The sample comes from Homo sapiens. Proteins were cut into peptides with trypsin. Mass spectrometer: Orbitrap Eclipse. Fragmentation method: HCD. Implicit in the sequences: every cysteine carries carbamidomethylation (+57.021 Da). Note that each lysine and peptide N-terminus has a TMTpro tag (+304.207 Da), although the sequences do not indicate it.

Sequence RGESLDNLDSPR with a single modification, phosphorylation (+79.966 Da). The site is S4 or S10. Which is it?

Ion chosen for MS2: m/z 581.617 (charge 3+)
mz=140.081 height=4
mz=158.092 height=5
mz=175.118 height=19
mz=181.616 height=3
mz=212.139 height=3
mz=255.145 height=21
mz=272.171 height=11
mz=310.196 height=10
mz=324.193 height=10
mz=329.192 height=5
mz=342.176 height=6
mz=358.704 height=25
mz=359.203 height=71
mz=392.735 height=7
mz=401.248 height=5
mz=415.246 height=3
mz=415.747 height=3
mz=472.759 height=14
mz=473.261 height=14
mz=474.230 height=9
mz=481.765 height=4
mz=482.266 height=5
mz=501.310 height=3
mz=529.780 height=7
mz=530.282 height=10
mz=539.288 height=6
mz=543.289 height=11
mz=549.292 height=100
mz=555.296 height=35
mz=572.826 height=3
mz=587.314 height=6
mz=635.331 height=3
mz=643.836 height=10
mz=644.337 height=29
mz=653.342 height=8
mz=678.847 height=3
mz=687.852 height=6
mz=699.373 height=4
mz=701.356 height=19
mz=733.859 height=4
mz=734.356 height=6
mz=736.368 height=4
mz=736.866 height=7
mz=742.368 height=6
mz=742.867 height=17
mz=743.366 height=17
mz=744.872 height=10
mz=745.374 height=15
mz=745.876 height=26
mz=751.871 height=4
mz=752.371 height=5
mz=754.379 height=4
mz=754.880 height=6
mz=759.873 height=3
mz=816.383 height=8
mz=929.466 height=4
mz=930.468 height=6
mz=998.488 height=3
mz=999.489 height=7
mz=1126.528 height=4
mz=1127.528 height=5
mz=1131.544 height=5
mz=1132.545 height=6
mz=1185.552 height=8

The site turns out to be S4: RGES(+79.97)LDNLDSPR. y4 at 474.230, y6 at 701.356 and y7 at 816.383 can be explained by S4 but not by S10.

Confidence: 0.99
Matched peaks:
175.118 y1
272.171 y2
359.203 y3
474.230 y4
587.314 y5
701.356 y6
816.383 y7
929.466 y8
324.193 b3^2
158.092 y1-NH3
255.145 y2-NH3
342.176 y3-NH3
998.488 y9-H3PO4
1127.528 y10-H3PO4
501.310 b2-NH3
358.704 b4-H3PO4^2
415.246 b5-H3PO4^2
472.759 b6-H3PO4^2
529.780 b7-H3PO4^2
643.836 b9-H3PO4^2
415.747 b5-H3PO4^2 isotope
473.261 b6-H3PO4^2 isotope